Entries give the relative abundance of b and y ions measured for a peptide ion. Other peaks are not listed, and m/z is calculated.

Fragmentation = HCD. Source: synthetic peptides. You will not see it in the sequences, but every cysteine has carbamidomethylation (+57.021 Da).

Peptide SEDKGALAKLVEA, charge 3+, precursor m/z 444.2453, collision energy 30
(217.08 69) [b2] (219.10 15) [y2] (332.11 21) [b3] (431.25 5) [y4] (450.74 11) [b9(2+)]
(460.20 7) [b4] (507.28 67) [b10(2+)] (517.23 15) [b5] (556.82 39) [b11(2+)] (557.83 26) [y11(2+)]
(559.34 33) [y5] (588.26 100) [b6] (622.35 15) [y12(2+)] (630.38 57) [y6] (701.35 44) [b7]
(743.47 13) [y7] (772.38 79) [b8] (871.52 8) [y9] (900.48 20) [b9]

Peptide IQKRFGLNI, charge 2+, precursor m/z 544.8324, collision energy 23
(132.10 2) [y1] (242.15 30) [b2] (246.14 17) [y2] (359.23 1) [y3] (370.24 2) [b3]
(422.26 7) [b7(2+)] (424.26 8) [y7(2+)] (479.29 54) [b8(2+)] (488.29 100) [y8(2+)] (526.35 7) [b4]
(563.32 5) [y5] (673.41 5) [b5] (719.42 13) [y6] (730.44 3) [b6] (843.52 20) [b7]
(847.51 47) [y7] (957.56 3) [b8] (975.57 5) [y8]

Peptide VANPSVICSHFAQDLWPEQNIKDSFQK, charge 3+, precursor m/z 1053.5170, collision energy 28
(147.11 10) [y1] (171.11 26) [b2] (275.17 4) [y2] (285.16 30) [b3] (422.24 6) [y3]
(509.27 22) [y4] (533.26 4) [b10(2+)] (568.31 6) [b6] (624.30 12) [y5] (667.34 88) [y11(2+)]
(681.39 4) [b7] (752.39 12) [y6] (760.38 22) [y12(2+)] (763.86 12) [b14(2+)] (820.40 10) [b15(2+)]
(865.48 4) [y7] (874.44 4) [y14(2+)] (913.44 6) [b16(2+)] (973.98 4) [y16(2+)] (979.52 14) [y8]
(1047.52 4) [y17(2+)] (1107.58 6) [y9] (1116.05 6) [y18(2+)] (1159.56 8) [y19(2+)] (1236.62 8) [y10]
(1239.58 10) [y20(2+)] (1296.12 8) [y21(2+)] (1333.67 100) [y11] (1345.66 6) [y22(2+)] (1437.70 20) [y24(2+)]
(1519.75 8) [y12] (1639.79 10) [b15] (1825.87 10) [b16]

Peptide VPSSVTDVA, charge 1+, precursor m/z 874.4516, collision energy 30
(371.19 53) [b4] (470.26 40) [b5] (571.31 13) [b6] (686.34 100) [b7] (785.40 26) [b8]

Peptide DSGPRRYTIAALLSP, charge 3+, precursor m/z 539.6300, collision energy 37
(116.07 100) [y1] (203.10 40) [y2] (467.23 3) [b8(2+)] (523.77 3) [b9(2+)] (559.29 12) [b10(2+)]
(594.81 66) [b11(2+)] (651.35 78) [b12(2+)] (707.89 27) [b13(2+)] (751.41 9) [b14(2+)] (1188.61 2) [b11]

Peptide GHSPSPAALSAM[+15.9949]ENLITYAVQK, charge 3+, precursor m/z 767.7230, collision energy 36
(147.11 34) [y1] (195.09 80) [b2] (275.17 50) [y2] (282.12 67) [b3] (317.65 19) [b7(2+)]
(353.17 46) [b8(2+)] (374.24 52) [y3] (409.71 15) [b9(2+)] (445.28 58) [y4] (453.23 7) [b10(2+)]
(466.20 22) [b5] (608.34 46) [y5] (634.29 44) [b7] (705.33 79) [b8] (709.39 100) [y6]
(818.42 39) [b9] (822.47 74) [y7] (905.45 20) [b10] (935.56 21) [y8] (976.48 24) [b11]
(1049.60 20) [y9] (1178.64 15) [y10]

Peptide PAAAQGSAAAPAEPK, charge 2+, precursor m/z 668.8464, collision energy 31
(147.11 5) [y1] (169.10 55) [b2] (240.13 81) [b3] (244.17 100) [y2] (311.17 51) [b4]
(373.21 5) [y3] (421.22 3) [y9(2+)] (439.23 29) [b5] (444.25 3) [y4] (496.25 5) [b6]
(513.76 4) [y11(2+)] (541.30 68) [y5] (549.28 2) [y12(2+)] (583.28 6) [b7] (612.34 19) [y6]
(654.32 7) [b8] (683.37 18) [y7] (725.36 12) [b9] (754.41 16) [y8] (796.39 21) [b10]
(841.44 17) [y9] (898.46 72) [y10] (964.48 3) [b12] (1026.52 26) [y11] (1093.53 13) [b13]
(1097.56 23) [y12] (1168.60 20) [y13] (1239.63 6) [y14]

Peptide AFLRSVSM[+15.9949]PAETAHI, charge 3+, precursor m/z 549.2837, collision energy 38
(132.10 9) [y1] (219.11 20) [b2] (269.16 100) [y2] (332.20 2) [b3] (337.70 1) [b6(2+)]
(340.20 19) [y3] (369.69 22) [y7(2+)] (441.25 17) [y4] (454.74 2) [b8(2+)] (488.30 12) [b4]
(536.26 1) [y10(2+)] (570.29 24) [y5] (575.33 14) [b5] (641.33 21) [y6] (674.40 26) [b6]
(714.37 3) [y13(2+)] (738.38 58) [y7] (761.43 43) [b7] (908.47 28) [b8]

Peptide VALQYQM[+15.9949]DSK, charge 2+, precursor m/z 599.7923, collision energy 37
(147.11 12) [y1] (171.11 100) [b2] (234.14 44) [y2] (284.20 16) [b3] (349.17 25) [y3]
(394.17 2) [y6(2+)] (412.26 4) [b4] (458.20 2) [y7(2+)] (496.21 44) [y4] (624.27 20) [y5]
(787.33 77) [y6] (915.39 23) [y7] (1028.47 12) [y8] (1099.51 8) [y9]